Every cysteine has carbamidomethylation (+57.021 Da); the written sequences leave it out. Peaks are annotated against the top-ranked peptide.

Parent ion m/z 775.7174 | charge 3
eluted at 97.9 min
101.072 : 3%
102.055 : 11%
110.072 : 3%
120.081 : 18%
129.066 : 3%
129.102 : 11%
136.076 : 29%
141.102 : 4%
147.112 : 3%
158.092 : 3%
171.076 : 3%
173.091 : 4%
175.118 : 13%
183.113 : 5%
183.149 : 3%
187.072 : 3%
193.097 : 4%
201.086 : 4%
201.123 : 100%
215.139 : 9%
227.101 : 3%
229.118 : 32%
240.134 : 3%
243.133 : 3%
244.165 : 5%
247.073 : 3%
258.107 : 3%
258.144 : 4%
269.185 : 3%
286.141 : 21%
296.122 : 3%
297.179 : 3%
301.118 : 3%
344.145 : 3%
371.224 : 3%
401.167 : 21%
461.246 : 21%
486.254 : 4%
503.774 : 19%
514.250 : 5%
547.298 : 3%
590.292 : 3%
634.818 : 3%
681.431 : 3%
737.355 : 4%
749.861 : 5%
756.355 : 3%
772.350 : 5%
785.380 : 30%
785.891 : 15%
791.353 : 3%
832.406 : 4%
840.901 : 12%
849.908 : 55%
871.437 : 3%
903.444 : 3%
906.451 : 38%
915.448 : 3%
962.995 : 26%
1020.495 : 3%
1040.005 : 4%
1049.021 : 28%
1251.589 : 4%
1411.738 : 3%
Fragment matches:
ion	m/z
internal GA-CO	101.072
Imm-E	102.055
Imm-F	120.081
internal GA	129.066
y1-NH3	158.092
internal AT	173.091
y1	175.118
internal EG	187.072
internal EA	201.086
a2	201.123
internal IE-CO	215.139
b2	229.118
internal IE	243.133
a3	258.144
b3	286.141
b4	401.167
y5	461.246
a5	486.254
y9(2+)	503.774
b5	514.250
y6	590.292
y11(2+)	634.818
y7	737.355
y13(2+)	749.861
y14(2+)	785.380
b14-H2O(2+)	785.891
y15-H2O(2+)	840.901
y15(2+)	849.908
y16(2+)	906.451
y17(2+)	962.995
y18(2+)	1020.495
y19-H2O(2+)	1040.005
y19(2+)	1049.021
What it could be:
1. DLGDLIEATEFDRLFEGTGAR: 0.99
Molecular formula: C101H157N27O36
Monoisotopic mass: 2324.1285 Da
Precursor mass error: +0.8 ppm
Matched intensity: 79%
Protein's organism: Homo sapiens
Residues the ladder does not order: D1-L2, T9-E10, F11-D12, R13-L14, G17-A20

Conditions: organism=Homo sapiens. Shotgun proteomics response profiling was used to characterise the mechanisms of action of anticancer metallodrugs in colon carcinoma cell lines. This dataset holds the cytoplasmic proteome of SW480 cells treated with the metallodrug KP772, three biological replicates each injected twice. Experimental condition: strain: SW480; material: cells; extract: cytoplasmic fraction; treatment: KP772; method: shotgun LC-MS/MS, Q Exactive. The peptides come from proteins digested with trypsin. The fragments were produced by HCD.